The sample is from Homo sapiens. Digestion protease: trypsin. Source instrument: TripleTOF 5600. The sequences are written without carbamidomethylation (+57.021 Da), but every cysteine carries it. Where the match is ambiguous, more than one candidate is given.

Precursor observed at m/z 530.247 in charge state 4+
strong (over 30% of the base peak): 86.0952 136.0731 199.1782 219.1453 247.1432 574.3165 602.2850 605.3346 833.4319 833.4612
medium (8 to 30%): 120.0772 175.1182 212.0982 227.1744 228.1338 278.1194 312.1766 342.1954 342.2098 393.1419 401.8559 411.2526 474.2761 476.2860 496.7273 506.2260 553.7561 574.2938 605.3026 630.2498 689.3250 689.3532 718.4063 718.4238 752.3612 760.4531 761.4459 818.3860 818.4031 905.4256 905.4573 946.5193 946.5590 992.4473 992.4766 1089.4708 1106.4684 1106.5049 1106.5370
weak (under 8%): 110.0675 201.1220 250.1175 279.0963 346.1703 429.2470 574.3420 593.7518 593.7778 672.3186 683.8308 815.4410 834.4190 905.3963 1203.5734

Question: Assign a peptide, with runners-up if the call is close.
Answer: FVINYDYPNSSEDYVHR 0.99

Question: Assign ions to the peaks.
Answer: {"Y immonium": 136.0731, "a2": 219.1453, "y10(2+)": 602.2850, "b2": 247.1432, "y4": 574.3165, "L/I immonium": 86.0952, "y2": 312.1766, "y7": 905.4256, "y3": 411.2526, "y8": 992.4473, "y6": 818.3860, "b6": 752.3612, "int. IN": 228.1338, "y1": 175.1182, "int. INYD": 506.2260, "y10(3+)": 401.8559, "y5": 689.3250, "int. NYD": 393.1419, "y8(2+)": 496.7273, "y9-NH3": 1089.4708, "y9": 1106.4684, "y9(2+)": 553.7561, "b4": 474.2761, "y5-NH3": 672.3186, "y10-NH3(2+)": 593.7518}

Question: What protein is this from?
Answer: Probable ATP-dependent RNA helicase DDX17 (DDX17, Q92841), residues 489 to 505.

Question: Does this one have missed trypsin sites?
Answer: Zero.